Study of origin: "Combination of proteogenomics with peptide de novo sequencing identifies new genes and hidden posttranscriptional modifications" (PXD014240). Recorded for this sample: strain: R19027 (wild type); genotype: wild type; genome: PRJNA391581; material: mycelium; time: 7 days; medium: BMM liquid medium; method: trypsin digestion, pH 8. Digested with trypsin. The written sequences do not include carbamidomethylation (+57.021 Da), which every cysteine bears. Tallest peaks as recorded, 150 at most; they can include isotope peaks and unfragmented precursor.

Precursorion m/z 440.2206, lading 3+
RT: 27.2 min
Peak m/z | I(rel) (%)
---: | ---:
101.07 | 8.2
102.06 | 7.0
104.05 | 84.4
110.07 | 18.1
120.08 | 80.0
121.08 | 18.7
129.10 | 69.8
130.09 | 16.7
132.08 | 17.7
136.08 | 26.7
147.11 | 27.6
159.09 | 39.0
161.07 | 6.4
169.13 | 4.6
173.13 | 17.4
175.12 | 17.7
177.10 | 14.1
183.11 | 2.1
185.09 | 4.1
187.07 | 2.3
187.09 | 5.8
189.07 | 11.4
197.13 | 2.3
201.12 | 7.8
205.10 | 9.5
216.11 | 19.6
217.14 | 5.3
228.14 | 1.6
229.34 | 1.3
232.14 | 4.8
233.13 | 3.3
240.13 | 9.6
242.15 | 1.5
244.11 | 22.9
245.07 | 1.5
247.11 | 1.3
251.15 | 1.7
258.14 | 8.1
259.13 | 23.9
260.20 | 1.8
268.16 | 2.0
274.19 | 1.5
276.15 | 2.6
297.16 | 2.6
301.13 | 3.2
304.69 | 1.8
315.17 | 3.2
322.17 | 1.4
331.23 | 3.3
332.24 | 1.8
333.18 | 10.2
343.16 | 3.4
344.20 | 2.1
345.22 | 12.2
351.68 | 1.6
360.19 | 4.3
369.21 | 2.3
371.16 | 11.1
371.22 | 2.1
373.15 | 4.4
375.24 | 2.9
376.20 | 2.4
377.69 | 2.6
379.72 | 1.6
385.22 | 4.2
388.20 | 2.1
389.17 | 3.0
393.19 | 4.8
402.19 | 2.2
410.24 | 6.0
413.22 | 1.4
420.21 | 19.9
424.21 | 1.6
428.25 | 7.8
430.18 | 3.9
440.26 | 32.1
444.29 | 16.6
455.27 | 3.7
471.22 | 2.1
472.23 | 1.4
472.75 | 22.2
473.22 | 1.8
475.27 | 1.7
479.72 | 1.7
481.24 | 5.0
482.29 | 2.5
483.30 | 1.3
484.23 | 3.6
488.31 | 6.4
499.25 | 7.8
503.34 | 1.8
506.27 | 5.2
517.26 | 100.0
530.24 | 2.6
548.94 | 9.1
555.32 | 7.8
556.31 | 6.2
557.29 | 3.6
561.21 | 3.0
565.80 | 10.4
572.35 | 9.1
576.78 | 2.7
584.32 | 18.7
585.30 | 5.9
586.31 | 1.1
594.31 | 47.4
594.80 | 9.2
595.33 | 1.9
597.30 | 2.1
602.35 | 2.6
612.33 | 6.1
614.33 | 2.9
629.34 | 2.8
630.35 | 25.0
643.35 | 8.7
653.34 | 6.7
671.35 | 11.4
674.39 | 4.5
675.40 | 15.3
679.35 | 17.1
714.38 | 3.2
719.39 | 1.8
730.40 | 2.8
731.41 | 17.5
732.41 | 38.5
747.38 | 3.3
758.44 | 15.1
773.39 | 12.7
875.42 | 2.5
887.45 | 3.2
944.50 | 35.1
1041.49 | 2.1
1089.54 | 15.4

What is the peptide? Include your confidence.
MGWGEKLPSGEK [secure]

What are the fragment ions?
147.11 (y1), 276.15 (y2), 333.18 (y3), 420.21 (y4), 517.26 (y5), 259.13 (y5^2), 630.35 (y6), 758.44 (y7), 379.72 (y7^2), 944.50 (y9), 472.75 (y9^2), 565.80 (y10^2), 594.31 (y11^2), 189.07 (b2), 561.21 (b5), 129.10 (y1-H2O), 130.09 (y1-NH3), 258.14 (y2-H2O), 315.17 (y3-H2O), 499.25 (y5-H2O), 612.33 (y6-H2O), 557.29 (y10-NH3^2), 585.30 (y11-H2O^2), 393.19 (b7-NH3^2), 161.07 (a2), 185.09 (internal PS), 187.07 (internal GE), 216.11 (internal GW-CO), 244.11 (internal GW), 301.13 (internal GWG), 371.16 (internal PSGE), 373.15 (internal WGE), 428.25 (internal GEKL), 430.18 (internal GWGE), 102.06 (Imm-E), 104.05 (Imm-M), 159.09 (Imm-W), 594.80 (y11^2+i)